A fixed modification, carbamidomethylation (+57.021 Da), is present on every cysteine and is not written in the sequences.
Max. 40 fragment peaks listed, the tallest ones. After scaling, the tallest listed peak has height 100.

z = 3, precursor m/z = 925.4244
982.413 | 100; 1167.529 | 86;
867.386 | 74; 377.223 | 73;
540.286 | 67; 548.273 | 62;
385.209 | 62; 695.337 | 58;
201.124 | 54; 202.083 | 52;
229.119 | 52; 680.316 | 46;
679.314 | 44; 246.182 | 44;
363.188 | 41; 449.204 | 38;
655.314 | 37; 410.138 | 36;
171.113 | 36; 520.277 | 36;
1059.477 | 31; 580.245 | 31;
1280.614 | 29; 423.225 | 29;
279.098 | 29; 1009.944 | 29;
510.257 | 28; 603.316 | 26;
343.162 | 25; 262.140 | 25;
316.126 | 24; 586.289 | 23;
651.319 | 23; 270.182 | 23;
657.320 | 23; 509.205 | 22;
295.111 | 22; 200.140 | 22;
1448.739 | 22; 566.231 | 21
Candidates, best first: {"VENSNIVGGDYSMQIGKN[Deamidated]GDGQFTDK": "90%"}
Modifications: deamidation on N18
Elemental formula: C116H180N32O45S
Calculated mass: 2773.2501 Da
Precursor error: +0.5 ppm
Matched intensity: 51%
Backbone bonds with an ion: 12 of 25
Neutral mass: 2773.251 Da
Residues whose order the peaks leave open: V1-E2, S4-I6, G8-Q14, G16-K17, G19-D20, G21-Q22, D25-K26
Peak identities: 171.113 = int(IG) | 201.124 = a2 | 202.083 = int(NS) | 229.119 = b2 | 262.140 = y2 | 270.182 = int(IVG) | 279.098 = int(DY) | 316.126 = int(NSN) | 343.162 = b3 | 363.188 = y3 | 510.257 = y4 | 657.320 = b6 | 695.337 = y6 | 867.386 = y8 | 982.413 = y9 | 1009.944 = y19++ | 1059.477 = y20++ | 1167.529 = y11 | 1280.614 = y12

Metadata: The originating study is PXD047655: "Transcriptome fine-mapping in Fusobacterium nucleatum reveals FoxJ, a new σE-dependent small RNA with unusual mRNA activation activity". The sample analysed here came from Fusobacterium nucleatum subsp. nucleatum ATCC 23726. The sample: strain: ATCC 23726; material: cells; genome: NZ_CP028109.1. Protease: trypsin. The spectra come from Orbitrap Fusion, and fragmentation was by HCD.